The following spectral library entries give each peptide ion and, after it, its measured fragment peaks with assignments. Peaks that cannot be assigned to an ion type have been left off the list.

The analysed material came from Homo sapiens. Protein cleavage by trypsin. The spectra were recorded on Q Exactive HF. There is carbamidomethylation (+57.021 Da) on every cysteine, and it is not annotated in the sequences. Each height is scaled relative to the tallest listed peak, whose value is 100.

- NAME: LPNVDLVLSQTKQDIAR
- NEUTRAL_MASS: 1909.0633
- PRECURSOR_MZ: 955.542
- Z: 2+
1159.648 (100) [y10], 1046.564 (80) [y9], 246.157 (59) [y2], 1258.717 (57) [y11], 1486.830 (49) [y13], 539.284 (46) [b5], 899.003 (38) [y16^2], 175.120 (38) [y1], 426.201 (32) [internal-PNVD], 212.104 (29) [internal-PN]
311.173 (27) [internal-PNV], 1371.801 (27) [y12], 359.242 (22) [y3], 325.189 (22) [b3], 751.441 (21) [b7], 947.037 (19) [p-17^2], 652.371 (18) [b6], 396.263 (18) [a4], 183.150 (17) [a2], 624.376 (16) [a6]
638.355 (16) [internal-PNVDLV], 211.145 (14) [b2], 424.256 (14) [b4], 602.329 (10) [y5], 1585.912 (10) [y14], 946.539 (10) [p-18^2]
Posterior probability: 0.99

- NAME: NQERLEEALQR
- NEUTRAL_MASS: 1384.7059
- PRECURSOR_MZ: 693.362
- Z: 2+
684.850 (100) [p-17^2], 175.120 (86) [y1], 899.426 (29) [b7], 1083.554 (29) [b9], 970.463 (27) [b8], 858.471 (27) [y7], 1211.606 (26) [b10], 487.301 (25) [y4], 507.792 (22) [y8^2], 684.355 (21) [p-18^2]
1126.590 (21) [y9-17], 616.345 (21) [y5], 745.387 (18) [y6], 753.355 (17) [b6-17], 624.312 (16) [b5-17], 770.382 (15) [b6], 243.109 (14) [b2], 1055.548 (14) [a9], 286.152 (14) [y2-17], 572.306 (13) [y9^2]
997.546 (12) [y8-17], 1183.615 (11) [a10], 158.093 (10) [y1-17], 226.083 (10) [b2-17], 303.178 (9) [y2], 528.257 (9) [b4], 112.087 (8) [imm. R-17]
Posterior probability: 0.99

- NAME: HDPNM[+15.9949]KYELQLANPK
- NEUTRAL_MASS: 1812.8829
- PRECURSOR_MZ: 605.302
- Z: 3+
110.072 (100) [imm. H], 129.103 (80) [y1-18], 253.094 (78) [b2], 244.167 (77) [y2], 147.113 (36) [y1], 136.076 (35) [imm. Y], 226.157 (19) [y2-18], 130.087 (18) [y1-17], 1075.585 (16) [y9], 912.523 (16) [y8]
783.478 (12) [y7], 670.385 (12) [y6], 542.331 (11) [y5], 212.104 (11) [internal-PN], 358.212 (10) [y3], 611.224 (10) [b5], 429.245 (9) [y4], 563.752 (8) [b9-18^2], 781.403 (8) [y13^2], 242.152 (8) [internal-LQ]
Posterior probability: 0.99

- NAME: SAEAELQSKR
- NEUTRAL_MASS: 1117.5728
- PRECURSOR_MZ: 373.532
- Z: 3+
131.082 (100) [a2], 175.120 (57) [y1], 518.307 (34) [y4], 159.077 (31) [b2], 631.391 (29) [y5], 390.248 (27) [y3], 760.434 (18) [y6], 471.755 (12) [y8-18^2], 316.200 (10) [y5^2], 371.715 (10) [y6-18^2]
112.087 (10) [imm. R-17], 158.093 (9) [y1-17], 831.471 (9) [y7], 501.284 (9) [y4-17]
Posterior probability: 0.99

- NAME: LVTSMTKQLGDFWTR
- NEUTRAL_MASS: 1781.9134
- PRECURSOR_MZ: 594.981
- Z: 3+
185.166 (100) [a2], 781.366 (51) [y6], 1022.509 (49) [y8], 894.450 (43) [y7], 120.081 (35) [imm. F], 609.317 (29) [y4], 213.161 (27) [b2], 175.120 (25) [y1], 230.151 (22) [internal-TK], 1150.606 (19) [y9]
1005.485 (15) [y8-17], 785.893 (14) [y13^2], 1251.649 (13) [y10], 173.129 (12) [internal-VT-28], 189.088 (11) [internal-TS], 201.124 (11) [internal-VT], 159.093 (10) [imm. W], 726.363 (9) [y12-18^2], 302.118 (9) [internal-TSM-18], 735.365 (9) [y12^2]
462.247 (8) [y3], 724.347 (8) [y5], 575.806 (7) [y9^2], 1004.500 (7) [y8-18], 276.169 (6) [y2], 161.093 (6) [internal-TS-28], 320.128 (6) [internal-TSM], 171.113 (6) [internal-LG], 212.140 (5) [internal-TK-18], 626.327 (5) [y10^2]
421.177 (5) [internal-TSMT], 777.379 (5) [y13-17^2], 183.114 (4) [internal-VT-18], 233.096 (4) [internal-MT]
Posterior probability: 0.99